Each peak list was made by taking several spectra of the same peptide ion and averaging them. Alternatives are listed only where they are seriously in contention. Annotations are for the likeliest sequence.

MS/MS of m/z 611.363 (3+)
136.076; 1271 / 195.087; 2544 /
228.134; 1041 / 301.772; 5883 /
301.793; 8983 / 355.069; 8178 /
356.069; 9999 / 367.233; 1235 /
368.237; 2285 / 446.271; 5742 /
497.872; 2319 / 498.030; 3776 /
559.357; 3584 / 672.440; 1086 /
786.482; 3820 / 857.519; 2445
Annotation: 446.271 [y4], 559.357 [y5], 672.440 [y6], 786.482 [y7], 857.519 [y8], 195.087 [b2]
Candidate sequences:
1. GHLKPVETLANLIGLTR (90%)
Modifications: none
Calculated monoisotopic mass: 1831.0680 Da
Explained intensity: 30%
Bonds covered: 6 of 16
From protein: Nicotinate-nucleotide adenylyltransferase (nadD, P0A752)
Protein's organism: Escherichia coli
Order not shown by the fragments: G1-H2, L3-L9, G14-R17

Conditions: The sample was sourced from Escherichia coli. Dissociation method: HCD.